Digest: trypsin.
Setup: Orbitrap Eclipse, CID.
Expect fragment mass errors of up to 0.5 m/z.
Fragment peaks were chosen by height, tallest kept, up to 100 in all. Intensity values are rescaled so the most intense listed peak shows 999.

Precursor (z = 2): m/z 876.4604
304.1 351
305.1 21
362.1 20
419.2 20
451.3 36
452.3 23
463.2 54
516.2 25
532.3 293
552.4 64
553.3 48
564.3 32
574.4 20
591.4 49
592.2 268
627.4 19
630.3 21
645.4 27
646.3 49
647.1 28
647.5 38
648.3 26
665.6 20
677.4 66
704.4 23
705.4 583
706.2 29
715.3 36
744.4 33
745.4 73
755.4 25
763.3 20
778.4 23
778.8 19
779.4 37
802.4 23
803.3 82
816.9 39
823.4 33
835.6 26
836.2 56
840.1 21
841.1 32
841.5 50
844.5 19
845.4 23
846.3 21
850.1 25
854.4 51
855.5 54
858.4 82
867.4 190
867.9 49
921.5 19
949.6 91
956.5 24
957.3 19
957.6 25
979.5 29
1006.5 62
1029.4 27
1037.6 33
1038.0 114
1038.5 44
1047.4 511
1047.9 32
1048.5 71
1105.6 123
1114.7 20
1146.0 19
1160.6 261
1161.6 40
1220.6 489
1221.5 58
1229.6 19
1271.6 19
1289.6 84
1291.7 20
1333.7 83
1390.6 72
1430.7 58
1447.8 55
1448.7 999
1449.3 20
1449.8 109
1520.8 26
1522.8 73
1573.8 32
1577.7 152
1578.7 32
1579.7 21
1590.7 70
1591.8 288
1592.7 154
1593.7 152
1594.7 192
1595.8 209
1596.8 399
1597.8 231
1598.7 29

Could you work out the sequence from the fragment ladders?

In neutral form, the 2+ precursor at m/z 876.4604 has a mass of 1750.906 Da.

y ions in order from the C-terminus, measured from water plus a proton (19.018):
y2 304.1: +285.1 = a gap that could be E + R, or V + W
y3 419.2: +115.1 = D
y4 532.3: +113.1 = L/I
y 803.3: +271.0 = a gap that could be D + R
y 1047.4: +244.1 = a gap that could be D + E, or F + P, or L/I + M, or M(+15.99) + P
y 1160.6: +113.2 = L/I
y 1289.6: +129.0 = E
y 1390.6: +101.0 = T
Remainder from the last y ion to MH+: 361.3 = G with the terminal +304.21

Reading from the N-terminal end, the b series starts at a proton (1.007):
b2 463.2: +462.2 = a gap that could be A + S, or G + T, after taking off the terminal +304.21
b3 592.2: +129.0 = E
b4 705.4: +113.2 = L/I
b5 802.4: +97.0 = P
b6 949.6: +147.2 = F
b7 1006.5: +56.9 = G
b8 1105.6: +99.1 = V
b9 1220.6: +115.0 = D
b10 1333.7: +113.1 = L/I
b11 1448.7: +115.0 = D
b12 1577.7: +129.0 = E
Going from the last b ion to the whole peptide (MH+ minus water): 156.2 = R

Match = (+304.21)-GTELPFGVDLDER, mass (calc.) = 1750.906 Da. The steps do not tell L from I, so the letters chosen there are not shown by the ladders.

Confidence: 0.99
Assignments: y2 (304.1), y3 (419.2), y4 (532.3), y7 (803.3), y9 (1047.4), y10 (1160.6), y11 (1289.6), y11(2+) (645.4), y12 (1390.6), b2 (463.2), b3 (592.2), b4 (705.4), b5 (802.4), b6 (949.6), b7 (1006.5), b8 (1105.6), b9 (1220.6), b10 (1333.7), b11 (1448.7), b12 (1577.7), y5-NH3 (630.3), y9-H2O (1029.4), y11-H2O (1271.6), b3-H2O (574.4), b11-H2O (1430.7), a3 (564.3), a4 (677.4), parent-H2O(2+) (867.4), b4 M+1 (706.2), y10 M+1 (1161.6), b9 M+1 (1221.5), b12 M+1 (1578.7)